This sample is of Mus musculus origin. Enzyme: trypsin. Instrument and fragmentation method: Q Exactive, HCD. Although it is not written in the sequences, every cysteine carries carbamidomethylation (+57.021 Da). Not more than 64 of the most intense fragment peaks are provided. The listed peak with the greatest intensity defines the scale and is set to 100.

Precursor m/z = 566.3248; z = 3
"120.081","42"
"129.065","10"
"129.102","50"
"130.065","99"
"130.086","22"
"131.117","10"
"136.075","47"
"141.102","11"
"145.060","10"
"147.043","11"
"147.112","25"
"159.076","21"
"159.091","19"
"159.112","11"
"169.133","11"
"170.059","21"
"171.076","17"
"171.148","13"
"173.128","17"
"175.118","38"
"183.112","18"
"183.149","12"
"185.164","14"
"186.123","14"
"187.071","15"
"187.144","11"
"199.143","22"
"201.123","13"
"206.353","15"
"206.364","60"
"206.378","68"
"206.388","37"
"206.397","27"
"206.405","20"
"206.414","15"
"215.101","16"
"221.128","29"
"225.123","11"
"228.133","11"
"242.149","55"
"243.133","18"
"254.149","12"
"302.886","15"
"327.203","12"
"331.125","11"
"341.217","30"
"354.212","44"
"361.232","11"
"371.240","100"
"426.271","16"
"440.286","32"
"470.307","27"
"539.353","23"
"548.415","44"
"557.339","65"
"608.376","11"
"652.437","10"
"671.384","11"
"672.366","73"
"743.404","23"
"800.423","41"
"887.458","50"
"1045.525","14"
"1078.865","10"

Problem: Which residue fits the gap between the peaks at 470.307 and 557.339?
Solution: The residue mass of serine (S) is 87.032, which matches the gap of 87.032.

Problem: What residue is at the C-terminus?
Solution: Arginine, R.

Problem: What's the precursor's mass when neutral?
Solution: (m/z − 1.00728) × 3 = 1695.953 Da.

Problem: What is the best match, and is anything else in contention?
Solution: IQVVVLSASGAN(deam)SVPVR
Confidence in the match: 0.99

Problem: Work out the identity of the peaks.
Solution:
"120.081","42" ?
"129.065","10" ?
"129.102","50" ?
"130.065","99" ?
"130.086","22" ?
"131.117","10" ?
"136.075","47" ?
"141.102","11" ?
"145.060","10" ?
"147.043","11" ?
"147.112","25" ?
"159.076","21" ?
"159.091","19" ?
"159.112","11" ?
"169.133","11" ?
"170.059","21" ?
"171.076","17" ?
"171.148","13" ?
"173.128","17" ?
"175.118","38" y1
"183.112","18" ?
"183.149","12" ?
"185.164","14" ?
"186.123","14" y3++
"187.071","15" ?
"187.144","11" ?
"199.143","22" ?
"201.123","13" ?
"206.353","15" ?
"206.364","60" ?
"206.378","68" ?
"206.388","37" ?
"206.397","27" ?
"206.405","20" ?
"206.414","15" ?
"215.101","16" ?
"221.128","29" ?
"225.123","11" b2-NH3
"228.133","11" ?
"242.149","55" b2
"243.133","18" ?
"254.149","12" ?
"302.886","15" ?
"327.203","12" internal QVV
"331.125","11" internal SGAN(deam)
"341.217","30" b3
"354.212","44" y3-NH3
"361.232","11" ?
"371.240","100" y3
"426.271","16" internal QVVV
"440.286","32" b4
"470.307","27" y4
"539.353","23" b5
"548.415","44" ?
"557.339","65" y5
"608.376","11" ?
"652.437","10" b6
"671.384","11" ?
"672.366","73" y6
"743.404","23" y7
"800.423","41" y8
"887.458","50" y9
"1045.525","14" y11
"1078.865","10" ?

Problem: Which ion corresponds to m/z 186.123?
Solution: The peak at m/z 186.123 is assigned to y3++, which represents the last 3 residues (PVR), charge 2+.

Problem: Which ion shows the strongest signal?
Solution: You are looking at y3 at m/z 371.240, which corresponds to the last 3 residues (PVR), charge 1+.